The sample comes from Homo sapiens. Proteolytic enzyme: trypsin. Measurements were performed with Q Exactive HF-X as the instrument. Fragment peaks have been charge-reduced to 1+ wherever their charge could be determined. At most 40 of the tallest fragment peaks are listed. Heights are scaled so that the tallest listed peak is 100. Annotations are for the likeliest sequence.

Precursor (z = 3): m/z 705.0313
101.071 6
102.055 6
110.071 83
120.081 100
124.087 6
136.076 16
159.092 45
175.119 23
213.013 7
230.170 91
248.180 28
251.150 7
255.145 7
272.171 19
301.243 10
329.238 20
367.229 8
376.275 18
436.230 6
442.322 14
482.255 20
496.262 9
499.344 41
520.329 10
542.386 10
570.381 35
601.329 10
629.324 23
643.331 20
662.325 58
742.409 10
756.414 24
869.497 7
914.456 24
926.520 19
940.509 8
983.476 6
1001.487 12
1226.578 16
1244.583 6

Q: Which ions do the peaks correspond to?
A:
  175.119 y1
  272.171 y2
  496.262 y4
  643.331 y5
  756.414 y6
  869.497 y7
  926.520 y8
  367.229 b1
  482.255 b2
  629.324 b3
  742.409 b4
  914.456 b6
  1001.487 b7
  1244.583 b9
  255.145 y2-NH3
  983.476 b7-H2O
  1226.578 b9-H2O
  601.329 a3
  110.071 Imm-H
  120.081 Imm-F
  159.092 Imm-W
  230.170 tag ion

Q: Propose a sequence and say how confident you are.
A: [TMT6plex]-HDFLGDSWGILFSHPR - 99%

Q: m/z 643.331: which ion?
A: For m/z 643.331, the assignment is y5: the last 5 residues (FSHPR), charge 1+.

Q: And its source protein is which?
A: Peroxiredoxin-6 (PRDX6, P30041), residues 26 to 41.

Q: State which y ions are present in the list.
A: y1, y2, y4, y5, y6, y7 and y8.